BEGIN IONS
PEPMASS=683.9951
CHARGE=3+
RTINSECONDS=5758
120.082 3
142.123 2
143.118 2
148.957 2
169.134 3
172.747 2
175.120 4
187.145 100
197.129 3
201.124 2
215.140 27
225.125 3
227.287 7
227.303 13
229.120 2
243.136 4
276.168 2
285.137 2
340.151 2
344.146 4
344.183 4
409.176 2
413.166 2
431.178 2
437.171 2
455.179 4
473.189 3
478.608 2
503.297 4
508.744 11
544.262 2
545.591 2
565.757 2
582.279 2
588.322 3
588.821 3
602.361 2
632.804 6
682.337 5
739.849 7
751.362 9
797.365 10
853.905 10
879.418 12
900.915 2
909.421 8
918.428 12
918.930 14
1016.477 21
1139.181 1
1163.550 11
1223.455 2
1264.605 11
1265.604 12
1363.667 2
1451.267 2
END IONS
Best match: TIELDDVTFHQC[Methylthio]VNLTR [99%]
Modified residues: methylthio (MMTS) blocking on C12
Formula: C87H140N24O29S2
Theoretical neutral mass: 2048.9659 Da
Share of listed intensity explained: 84%
Bonds covered: 14 of 16
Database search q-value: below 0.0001
Taxon: Arabidopsis thaliana
Order not shown by the fragments: T1-I2, N14-L15
What each peak is:
- 120.082: imm(F)
- 175.120: y1
- 187.145: a2
- 197.129: b2-H2O
- 201.124: VT internal
- 215.140: b2
- 225.125: IE-H2O internal
- 229.120: LD internal
- 243.136: IE internal
- 276.168: y2
- 285.137: FH internal
- 344.146: LDD internal
- 344.183: b3
- 431.178: DDVT internal
- 473.189: ELDD internal
- 503.297: y4
- 508.744: y8++
- 582.279: y9++
- 602.361: y5
- 632.804: y10++
- 682.337: y11++
- 739.849: y12++
- 751.362: y6
- 797.365: y13++
- 853.905: y14++
- 879.418: y7
- 909.421: y15-H2O++
- 918.428: y15++
- 918.930: y15++ 13C
- 1016.477: y8
- 1163.550: y9
- 1264.605: y10
- 1265.604: y10 13C
- 1363.667: y11

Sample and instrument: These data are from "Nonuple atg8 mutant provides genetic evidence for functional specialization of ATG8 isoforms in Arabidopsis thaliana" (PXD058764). organism=Arabidopsis thaliana. Experimental condition: strain: Col-0; material: seedlings, 7-day-old; extract: streptavidin pull-down of biotinylated proteins, on-bead trypsin digest. Proteolysis was carried out with trypsin. How were the spectra acquired? On Orbitrap Exploris 480, using HCD.